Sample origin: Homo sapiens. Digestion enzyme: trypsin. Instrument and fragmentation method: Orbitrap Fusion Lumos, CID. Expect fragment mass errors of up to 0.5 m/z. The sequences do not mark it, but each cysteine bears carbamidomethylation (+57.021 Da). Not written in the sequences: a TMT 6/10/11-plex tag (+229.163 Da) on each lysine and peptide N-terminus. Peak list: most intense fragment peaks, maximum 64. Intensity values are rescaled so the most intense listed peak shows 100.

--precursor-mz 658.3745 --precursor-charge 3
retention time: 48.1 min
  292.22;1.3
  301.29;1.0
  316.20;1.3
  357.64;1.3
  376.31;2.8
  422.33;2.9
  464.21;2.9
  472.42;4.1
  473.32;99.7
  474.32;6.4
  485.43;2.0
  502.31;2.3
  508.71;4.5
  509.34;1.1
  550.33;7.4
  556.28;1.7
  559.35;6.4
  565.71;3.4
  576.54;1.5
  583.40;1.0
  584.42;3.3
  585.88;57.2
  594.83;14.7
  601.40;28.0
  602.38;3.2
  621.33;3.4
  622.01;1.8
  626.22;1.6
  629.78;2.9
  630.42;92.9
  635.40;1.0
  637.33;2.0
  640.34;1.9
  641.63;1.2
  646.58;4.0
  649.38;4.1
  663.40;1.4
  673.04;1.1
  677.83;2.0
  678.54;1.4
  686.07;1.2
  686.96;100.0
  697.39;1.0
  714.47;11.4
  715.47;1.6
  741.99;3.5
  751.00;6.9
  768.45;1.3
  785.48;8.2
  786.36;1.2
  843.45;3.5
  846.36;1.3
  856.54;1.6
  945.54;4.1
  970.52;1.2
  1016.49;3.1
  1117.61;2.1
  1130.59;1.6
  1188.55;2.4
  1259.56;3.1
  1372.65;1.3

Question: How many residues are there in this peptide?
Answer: Number of residues: 16.

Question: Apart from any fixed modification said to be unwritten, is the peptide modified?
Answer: No, none to report.

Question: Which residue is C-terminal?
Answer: The residue is lysine (K).

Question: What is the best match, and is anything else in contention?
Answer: SEGANGTVATAAIQPK
Confidence: near certain, 99%
Also possible: n/a

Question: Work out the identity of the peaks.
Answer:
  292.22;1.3 unassigned
  301.29;1.0 unassigned
  316.20;1.3 unassigned
  357.64;1.3 unassigned
  376.31;2.8 y(1)
  422.33;2.9 unassigned
  464.21;2.9 b(8)-18^2
  472.42;4.1 unassigned
  473.32;99.7 y(2)
  474.32;6.4 y(2) M+1
  485.43;2.0 unassigned
  502.31;2.3 unassigned
  508.71;4.5 b(9)^2
  509.34;1.1 unassigned
  550.33;7.4 b(10)-18^2
  556.28;1.7 unassigned
  559.35;6.4 b(10)^2
  565.71;3.4 unassigned
  576.54;1.5 unassigned
  583.40;1.0 unassigned
  584.42;3.3 y(3)-17
  585.88;57.2 b(11)-18^2
  594.83;14.7 b(11)^2
  601.40;28.0 y(3)
  602.38;3.2 y(3) M+1
  621.33;3.4 b(12)-18^2
  622.01;1.8 unassigned
  626.22;1.6 unassigned
  629.78;2.9 unassigned
  630.42;92.9 b(12)^2
  635.40;1.0 unassigned
  637.33;2.0 unassigned
  640.34;1.9 unassigned
  641.63;1.2 unassigned
  646.58;4.0 unassigned
  649.38;4.1 unassigned
  663.40;1.4 unassigned
  673.04;1.1 unassigned
  677.83;2.0 b(13)-18^2
  678.54;1.4 unassigned
  686.07;1.2 unassigned
  686.96;100.0 b(13)^2
  697.39;1.0 unassigned
  714.47;11.4 y(4)
  715.47;1.6 y(4) M+1
  741.99;3.5 b(14)-18^2
  751.00;6.9 b(14)^2
  768.45;1.3 unassigned
  785.48;8.2 y(5)
  786.36;1.2 y(5) M+1
  843.45;3.5 unassigned
  846.36;1.3 unassigned
  856.54;1.6 unassigned
  945.54;4.1 b(8)
  970.52;1.2 unassigned
  1016.49;3.1 b(9)
  1117.61;2.1 b(10)
  1130.59;1.6 unassigned
  1188.55;2.4 b(11)
  1259.56;3.1 b(12)
  1372.65;1.3 unassigned

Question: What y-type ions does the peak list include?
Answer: y1, y2, y3, y4 and y5.

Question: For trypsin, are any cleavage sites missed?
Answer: Count: 0.

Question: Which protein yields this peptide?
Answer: SH3 domain-containing kinase-binding protein 1 (SH3KBP1, Q96B97), residues 193 to 208.